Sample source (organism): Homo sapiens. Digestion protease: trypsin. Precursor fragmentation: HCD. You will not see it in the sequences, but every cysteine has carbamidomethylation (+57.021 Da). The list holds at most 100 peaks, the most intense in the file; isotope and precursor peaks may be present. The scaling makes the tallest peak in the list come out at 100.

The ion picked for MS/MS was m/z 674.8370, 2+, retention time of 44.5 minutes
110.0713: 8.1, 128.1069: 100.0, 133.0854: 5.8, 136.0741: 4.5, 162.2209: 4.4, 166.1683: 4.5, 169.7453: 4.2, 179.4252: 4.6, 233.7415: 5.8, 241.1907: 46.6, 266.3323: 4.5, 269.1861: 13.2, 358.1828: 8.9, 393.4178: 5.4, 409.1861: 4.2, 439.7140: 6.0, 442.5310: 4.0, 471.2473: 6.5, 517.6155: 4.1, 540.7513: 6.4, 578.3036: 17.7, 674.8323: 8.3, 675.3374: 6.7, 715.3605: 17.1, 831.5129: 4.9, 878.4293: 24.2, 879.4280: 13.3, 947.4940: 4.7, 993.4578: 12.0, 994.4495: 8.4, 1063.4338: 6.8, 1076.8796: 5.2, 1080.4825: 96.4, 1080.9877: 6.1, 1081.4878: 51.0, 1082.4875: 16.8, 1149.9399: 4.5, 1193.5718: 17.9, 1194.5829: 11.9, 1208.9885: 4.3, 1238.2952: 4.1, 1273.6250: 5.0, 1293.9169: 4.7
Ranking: {"(+42.01)-IISDYHQQFR": 0.99}
Molecular formula: C61H89N17O18
Share of listed intensity explained: 82%
Cleavages seen: 6 of 9
Neutral mass: 1347.659 Da
Residues whose order the peaks leave open: Q7-R10
Ion assignments:
y4	578.3036
y5	715.3605
y5²⁺	358.1828
y6	878.4293
y6²⁺	439.7140
y7	993.4578
y8	1080.4825
y8²⁺	540.7513
y9	1193.5718
b2	269.1861
b4	471.2473
a1	128.1069
a2	241.1907
prec²⁺	674.8323
H immonium	110.0713
Y immonium	136.0741
prec²⁺+i	675.3374
y6+i	879.4280
y8+i	1081.4878
y8+2i	1082.4875
y9+i	1194.5829